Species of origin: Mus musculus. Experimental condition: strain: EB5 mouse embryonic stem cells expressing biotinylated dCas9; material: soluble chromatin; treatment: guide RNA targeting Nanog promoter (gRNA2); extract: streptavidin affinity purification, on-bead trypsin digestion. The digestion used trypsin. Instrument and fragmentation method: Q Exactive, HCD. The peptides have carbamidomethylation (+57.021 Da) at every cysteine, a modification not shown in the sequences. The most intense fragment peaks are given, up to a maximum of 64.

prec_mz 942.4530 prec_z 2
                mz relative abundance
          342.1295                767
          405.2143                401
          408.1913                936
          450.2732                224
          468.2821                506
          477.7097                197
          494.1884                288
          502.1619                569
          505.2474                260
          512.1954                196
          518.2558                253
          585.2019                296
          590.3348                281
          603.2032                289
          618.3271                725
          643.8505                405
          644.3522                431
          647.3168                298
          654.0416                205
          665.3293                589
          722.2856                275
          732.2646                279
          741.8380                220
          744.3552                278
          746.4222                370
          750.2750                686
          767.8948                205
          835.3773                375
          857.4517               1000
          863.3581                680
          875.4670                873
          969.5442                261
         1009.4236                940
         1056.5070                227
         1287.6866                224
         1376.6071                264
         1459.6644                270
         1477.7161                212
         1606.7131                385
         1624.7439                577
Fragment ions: 1009.4236 = y8, 518.2558 = b4, 665.3293 = b5, 875.4670 = b7, 1376.6071 = b11, 1624.7439 = b13, 647.3168 = b5-H2O, 857.4517 = b7-H2O, 1459.6644 = b12-H2O, 1606.7131 = b13-H2O, 342.1295 = int PED, 408.1913 = int PYF, 502.1619 = int PEDC, 603.2032 = int PEDCT, 618.3271 = int PYFPI, 750.2750 = int PEDCTF
Plausible peptides:
  EKPYFPIPEDCTFIQ - good, 90%
Theoretical neutral mass: 1882.8811 Da
Precursor error: +5.5 ppm
Share of listed intensity explained: 56%
Backbone bonds with an ion: 5 of 14
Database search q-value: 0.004
Termini: one end was not made by the enzyme
Order not shown by the fragments: E1-Y4, P6-I7, P8-C11, T12-F13, I14-Q15